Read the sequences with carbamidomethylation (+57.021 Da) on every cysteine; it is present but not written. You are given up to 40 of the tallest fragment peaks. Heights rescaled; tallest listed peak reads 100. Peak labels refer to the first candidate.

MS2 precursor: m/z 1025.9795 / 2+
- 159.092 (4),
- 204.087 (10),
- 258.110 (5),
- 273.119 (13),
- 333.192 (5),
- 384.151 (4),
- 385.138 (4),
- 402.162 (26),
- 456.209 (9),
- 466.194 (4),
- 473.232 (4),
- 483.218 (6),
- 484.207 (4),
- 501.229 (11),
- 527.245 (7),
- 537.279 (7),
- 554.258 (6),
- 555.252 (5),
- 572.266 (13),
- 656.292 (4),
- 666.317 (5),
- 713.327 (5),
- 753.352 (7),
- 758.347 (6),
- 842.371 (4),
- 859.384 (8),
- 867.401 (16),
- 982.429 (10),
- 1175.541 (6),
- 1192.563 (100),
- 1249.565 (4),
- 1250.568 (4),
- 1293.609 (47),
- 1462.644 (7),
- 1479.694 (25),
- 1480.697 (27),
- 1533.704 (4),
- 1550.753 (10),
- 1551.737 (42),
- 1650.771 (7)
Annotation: 333.192 is y2 | 537.279 is y4 | 666.317 is y5 | 753.352 is y6 | 867.401 is y7 | 982.429 is y8 | 1192.563 is y10 | 1293.609 is y11 | 1479.694 is y12 | 273.119 is b3 | 402.162 is b4 | 501.229 is b5 | 572.266 is b6 | 758.347 is b7 | 859.384 is b8 | 1175.541 is y10-NH3 | 1462.644 is y12-NH3 | 1533.704 is y13-NH3 | 384.151 is b4-H2O | 385.138 is b4-NH3 | 483.218 is b5-H2O | 484.207 is b5-NH3 | 554.258 is b6-H2O | 842.371 is b8-NH3 | 473.232 is a5 | 258.110 is int. QE | 527.245 is int. PIDNS | 656.292 is int. PIDNSE | 159.092 is W immonium | 1480.697 is y12 isotope
Best candidate: SGQEVAWTPIDNSEGFWK, almost certain
Mods: none
Formula: C93H131N23O30
Error: +0.6 ppm
Cleavages seen: 12 of 17
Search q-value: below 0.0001
Measured neutral mass: 2049.944 Da

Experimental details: Source species: Sordaria macrospora. Recorded for this sample: strain: R19027 (wild type); genotype: wild type; genome: PRJNA391581; material: mycelium; time: 7 days; medium: BMM liquid medium; method: trypsin digestion, pH 8. The protein sample was treated with trypsin for digestion.